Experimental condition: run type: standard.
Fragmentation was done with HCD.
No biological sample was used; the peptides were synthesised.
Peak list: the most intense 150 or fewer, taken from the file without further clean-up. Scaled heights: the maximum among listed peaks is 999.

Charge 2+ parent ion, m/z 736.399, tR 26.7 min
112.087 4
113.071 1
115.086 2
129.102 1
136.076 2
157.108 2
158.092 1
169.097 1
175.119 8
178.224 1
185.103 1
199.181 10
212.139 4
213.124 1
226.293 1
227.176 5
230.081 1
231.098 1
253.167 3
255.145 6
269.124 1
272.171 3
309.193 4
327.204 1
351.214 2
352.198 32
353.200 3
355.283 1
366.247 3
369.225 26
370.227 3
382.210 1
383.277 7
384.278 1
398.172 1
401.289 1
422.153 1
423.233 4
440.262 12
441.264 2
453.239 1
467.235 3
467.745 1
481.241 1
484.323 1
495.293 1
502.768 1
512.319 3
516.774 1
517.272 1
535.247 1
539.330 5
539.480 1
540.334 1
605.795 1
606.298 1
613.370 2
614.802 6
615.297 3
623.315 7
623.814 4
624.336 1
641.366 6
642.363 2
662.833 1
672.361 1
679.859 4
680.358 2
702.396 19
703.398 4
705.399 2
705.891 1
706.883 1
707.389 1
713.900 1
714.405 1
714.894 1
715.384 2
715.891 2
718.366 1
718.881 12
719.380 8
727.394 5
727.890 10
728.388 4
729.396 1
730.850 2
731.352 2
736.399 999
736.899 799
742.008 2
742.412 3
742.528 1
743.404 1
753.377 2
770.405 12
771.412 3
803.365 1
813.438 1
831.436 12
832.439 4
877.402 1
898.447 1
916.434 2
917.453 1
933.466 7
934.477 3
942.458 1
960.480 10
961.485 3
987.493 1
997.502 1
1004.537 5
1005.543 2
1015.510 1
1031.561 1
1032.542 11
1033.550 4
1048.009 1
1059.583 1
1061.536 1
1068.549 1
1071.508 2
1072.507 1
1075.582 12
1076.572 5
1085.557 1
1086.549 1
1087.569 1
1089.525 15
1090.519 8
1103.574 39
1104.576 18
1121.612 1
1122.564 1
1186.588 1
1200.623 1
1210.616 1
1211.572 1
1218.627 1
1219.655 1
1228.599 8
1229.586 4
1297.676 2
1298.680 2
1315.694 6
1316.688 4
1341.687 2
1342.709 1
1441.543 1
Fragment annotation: 736.399 is precursor^2, 736.899 is precursor^2 13C, 1103.574 is b9, 352.198 is y3-NH3, 369.225 is y3, 702.396 is y6, 1104.576 is b9 13C, 1089.525 is y9, 1075.582 is a9, 831.436 is y7, 440.262 is y4, 770.405 is b6, 1032.542 is b8, 199.181 is a2, 727.890 is precursor-NH3^2, 960.480 is y8, 175.119 is y1, 1228.599 is y10-NH3, 1090.519 is y9 13C, 383.277 is b3, 623.315 is y10^2, 933.466 is b7, 641.366 is b5, 255.145 is y2-NH3, 614.802 is y10-NH3^2, 1004.537 is a8, 727.394 is precursor-H2O^2, 539.330 is y5, 227.176 is b2, 1033.550 is b8 13C, 728.388 is precursor-NH3^2 13C, 703.398 is y6 13C, 679.859 is y11^2, 832.439 is y7 13C, 423.233 is y4-NH3, 112.087 is imm R-NH3, 623.814 is y10^2 13C, 353.200 is y3-NH3 13C, 771.412 is b6 13C, 272.171 is y2, 370.227 is y3 13C, 961.485 is y8 13C, 615.297 is y10-NH3^2 13C, 934.477 is b7 13C, 366.247 is b3-NH3, 742.412 is a6, 467.235 is b7^2, 512.319 is b4, 1071.508 is y9-H2O, 351.214 is y3-H2O, 753.377 is b6-NH3, 1298.680 is b11 13C, 1341.687 is y11-NH3, 1297.676 is b11, 441.264 is y4 13C, 680.358 is y11^2 13C, 1005.543 is a8 13C, 613.370 is a5, 916.434 is b7-NH3, 136.076 is imm Y, 157.108 is y1-H2O, 495.293 is b4-NH3, 355.283 is a3, 1200.623 is b10, 624.336 is b5-NH3, 384.278 is b3 13C, 1086.549 is b9-NH3, 169.097 is int(AP), 516.774 is b8^2, 484.323 is a4, 1015.510 is b8-NH3, 1072.507 is y9-H2O 13C, 517.272 is b8^2 13C, 540.334 is y5 13C, 1085.557 is b9-H2O, 158.092 is y1-NH3
Top candidate: LLREEEYVAPPR
Match confidence: 0.99
Formula: C66H106N18O20; Monoisotopic mass: 1470.7831 Da; Matched intensity: 95%; Cleavages seen: 11 of 11; Observed mass: 1470.783 Da; Residues the ladder does not order: none